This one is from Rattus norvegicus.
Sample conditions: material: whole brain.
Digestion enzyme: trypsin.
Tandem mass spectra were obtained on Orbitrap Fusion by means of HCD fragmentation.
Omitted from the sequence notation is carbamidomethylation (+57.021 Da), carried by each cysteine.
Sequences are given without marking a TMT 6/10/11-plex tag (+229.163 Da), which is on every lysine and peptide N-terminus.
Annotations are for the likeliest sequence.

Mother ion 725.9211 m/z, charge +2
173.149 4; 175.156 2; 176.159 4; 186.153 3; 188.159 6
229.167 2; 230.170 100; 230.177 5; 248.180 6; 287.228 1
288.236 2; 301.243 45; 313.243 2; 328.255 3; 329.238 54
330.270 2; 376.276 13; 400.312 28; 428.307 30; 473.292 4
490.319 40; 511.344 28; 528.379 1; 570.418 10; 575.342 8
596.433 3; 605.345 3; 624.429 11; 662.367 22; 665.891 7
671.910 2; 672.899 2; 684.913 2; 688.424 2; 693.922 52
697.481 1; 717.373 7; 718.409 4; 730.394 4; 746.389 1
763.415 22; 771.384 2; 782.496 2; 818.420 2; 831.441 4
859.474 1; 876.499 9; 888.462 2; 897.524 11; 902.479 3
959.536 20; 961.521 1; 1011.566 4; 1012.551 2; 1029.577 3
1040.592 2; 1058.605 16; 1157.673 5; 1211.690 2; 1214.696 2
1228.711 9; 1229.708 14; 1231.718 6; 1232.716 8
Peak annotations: 230.170 is tag ion, 301.243 is a1+, 329.238 is b1+, 376.276 is y1+, 400.312 is a2+, 428.307 is b2+, 473.292 is y2-NH3+, 490.319 is y2+, 511.344 is b3-CH4SO+, 575.342 is b3+, 605.345 is y3+, 624.429 is b4-CH4SO+, 662.367 is y4+, 688.424 is b4+, 693.922 is parent-CH4SO++, 746.389 is y5-NH3+, 763.415 is y5+, 782.496 is b6-CH4SO+, 859.474 is y6-NH3+, 876.499 is y6+, 897.524 is b7-CH4SO+, 959.536 is y7-CH4SO+, 961.521 is b7+, 1011.566 is b8-CH4SO+, 1058.605 is y8-CH4SO+
Top candidate: VVM[Oxidation]ITGDNK - 0.99
Theoretical neutral mass: 1449.8267 Da | Precursor mass error: +0.7 ppm | Share of listed intensity explained: 78% | Bond coverage: 8 of 8 | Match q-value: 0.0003 | Source protein: Sarcoplasmic/endoplasmic reticulum calcium ATPase 3 (Atp2a3, P18596) | Position in protein: 621-629 | Organism: Rattus norvegicus | Neutral mass: 1449.828 Da